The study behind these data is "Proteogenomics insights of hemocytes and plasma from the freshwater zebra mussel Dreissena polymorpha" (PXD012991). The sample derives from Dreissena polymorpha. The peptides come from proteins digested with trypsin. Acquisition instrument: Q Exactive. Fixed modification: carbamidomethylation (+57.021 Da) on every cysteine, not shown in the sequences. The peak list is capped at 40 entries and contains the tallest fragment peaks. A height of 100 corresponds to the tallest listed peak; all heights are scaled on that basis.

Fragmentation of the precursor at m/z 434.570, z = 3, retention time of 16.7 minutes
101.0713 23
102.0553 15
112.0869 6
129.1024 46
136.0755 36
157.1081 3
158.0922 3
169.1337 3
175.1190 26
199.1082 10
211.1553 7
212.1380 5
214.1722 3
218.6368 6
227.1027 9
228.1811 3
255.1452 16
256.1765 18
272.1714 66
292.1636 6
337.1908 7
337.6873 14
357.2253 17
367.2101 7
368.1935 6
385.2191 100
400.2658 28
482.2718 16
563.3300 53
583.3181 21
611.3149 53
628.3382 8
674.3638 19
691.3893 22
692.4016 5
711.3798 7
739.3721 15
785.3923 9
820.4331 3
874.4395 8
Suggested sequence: RVEPEQYKPR
Match confidence: almost certain
Lower-ranked matches: none
Theoretical neutral mass: 1300.6888 Da
Intensity explained: 85%
Bond coverage: 8 of 9
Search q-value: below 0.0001
Source protein: Actin-modulator (DPMN_004108, A0A9D4RVD9)
Residues: 209-218
Observed mass: 1300.688 Da
Residues whose order the peaks leave open: R1-V2
Ion assignments: 101.0713 is imm(Q), 102.0553 is imm(E), 112.0869 is imm(R-17), 136.0755 is imm(Y), 157.1081 is y(1)-18, 158.0922 is y(1)-17, 175.1190 is y(1), 199.1082 is int EP-28, 227.1027 is int EP, 228.1811 is a(2), 255.1452 is y(2)-17, 256.1765 is b(2), 272.1714 is y(2), 292.1636 is int YK, 337.6873 is y(5)-17^2, 357.2253 is a(3), 367.2101 is b(3)-18, 368.1935 is b(3)-17, 385.2191 is b(3), 400.2658 is y(3), 482.2718 is b(4), 563.3300 is y(4), 583.3181 is a(5), 611.3149 is b(5), 674.3638 is y(5)-17, 691.3893 is y(5), 711.3798 is a(6), 739.3721 is b(6), 820.4331 is y(6)